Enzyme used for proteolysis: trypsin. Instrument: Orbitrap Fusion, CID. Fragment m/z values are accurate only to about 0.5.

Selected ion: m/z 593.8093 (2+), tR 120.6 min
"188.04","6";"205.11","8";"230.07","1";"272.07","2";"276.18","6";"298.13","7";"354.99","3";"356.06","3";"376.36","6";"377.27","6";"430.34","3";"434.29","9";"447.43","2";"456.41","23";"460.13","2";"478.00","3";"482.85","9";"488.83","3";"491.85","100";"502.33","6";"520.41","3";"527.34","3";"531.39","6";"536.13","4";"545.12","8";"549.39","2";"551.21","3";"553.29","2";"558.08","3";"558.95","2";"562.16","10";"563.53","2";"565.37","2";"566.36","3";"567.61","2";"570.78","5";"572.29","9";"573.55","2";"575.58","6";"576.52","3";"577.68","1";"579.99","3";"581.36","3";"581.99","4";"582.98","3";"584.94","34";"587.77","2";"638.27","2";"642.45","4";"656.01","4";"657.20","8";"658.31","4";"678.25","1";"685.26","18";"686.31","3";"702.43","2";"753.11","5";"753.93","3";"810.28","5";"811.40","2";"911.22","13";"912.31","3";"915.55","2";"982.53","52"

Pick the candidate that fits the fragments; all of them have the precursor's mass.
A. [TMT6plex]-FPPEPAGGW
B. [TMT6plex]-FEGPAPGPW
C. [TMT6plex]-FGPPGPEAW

The answer is [TMT6plex]-FGPPGPEAW, option C.

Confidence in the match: secure, 99%
Fragment ions: 205.11 -> y1, 276.18 -> y2, 377.27 -> b1, 434.29 -> b2, 502.33 -> y4, 531.39 -> b3, 584.94 -> prec-H2O^2+, 685.26 -> b5, 686.31 -> b5 13C, 810.28 -> y8, 811.40 -> y8 13C, 911.22 -> b7, 912.31 -> b7 13C, 982.53 -> b8